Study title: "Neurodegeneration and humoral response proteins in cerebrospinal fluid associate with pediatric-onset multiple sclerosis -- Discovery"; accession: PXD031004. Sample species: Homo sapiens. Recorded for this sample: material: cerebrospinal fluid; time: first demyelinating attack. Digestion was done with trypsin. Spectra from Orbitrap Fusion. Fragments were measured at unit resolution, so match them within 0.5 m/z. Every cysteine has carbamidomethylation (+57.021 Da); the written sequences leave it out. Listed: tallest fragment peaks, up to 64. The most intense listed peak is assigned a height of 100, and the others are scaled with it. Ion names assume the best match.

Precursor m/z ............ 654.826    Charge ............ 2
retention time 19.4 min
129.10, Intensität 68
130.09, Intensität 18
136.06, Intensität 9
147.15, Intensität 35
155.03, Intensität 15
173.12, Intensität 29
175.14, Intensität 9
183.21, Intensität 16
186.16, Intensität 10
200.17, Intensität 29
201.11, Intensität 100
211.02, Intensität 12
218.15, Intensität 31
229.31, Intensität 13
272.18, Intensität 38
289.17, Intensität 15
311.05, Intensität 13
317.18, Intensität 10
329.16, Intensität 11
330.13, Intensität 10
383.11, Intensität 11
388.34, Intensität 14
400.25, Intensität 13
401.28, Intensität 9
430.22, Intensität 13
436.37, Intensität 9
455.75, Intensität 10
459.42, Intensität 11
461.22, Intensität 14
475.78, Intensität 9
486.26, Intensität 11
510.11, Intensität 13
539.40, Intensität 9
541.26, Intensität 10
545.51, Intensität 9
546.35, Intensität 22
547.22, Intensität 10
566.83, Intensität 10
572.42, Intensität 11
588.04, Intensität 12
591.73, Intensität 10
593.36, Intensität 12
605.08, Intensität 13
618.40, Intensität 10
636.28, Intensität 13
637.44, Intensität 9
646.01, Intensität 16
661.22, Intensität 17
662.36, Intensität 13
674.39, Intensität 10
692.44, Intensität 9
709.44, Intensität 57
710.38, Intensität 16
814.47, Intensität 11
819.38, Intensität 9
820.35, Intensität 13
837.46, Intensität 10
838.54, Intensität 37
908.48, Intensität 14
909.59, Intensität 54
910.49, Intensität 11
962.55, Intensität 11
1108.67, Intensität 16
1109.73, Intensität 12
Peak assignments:
136.06,imm. Y
175.14,y1
272.18,y2
329.16,y3
400.25,y4
646.01,prec-H2O++
838.54,b6
909.59,b7
910.49,b7 iso1
962.55,b8-H2O
Candidate sequences:
- QFRYQDAAGPR | 80%
- something else | 20%
Precursor neutral mass: 1307.637 Da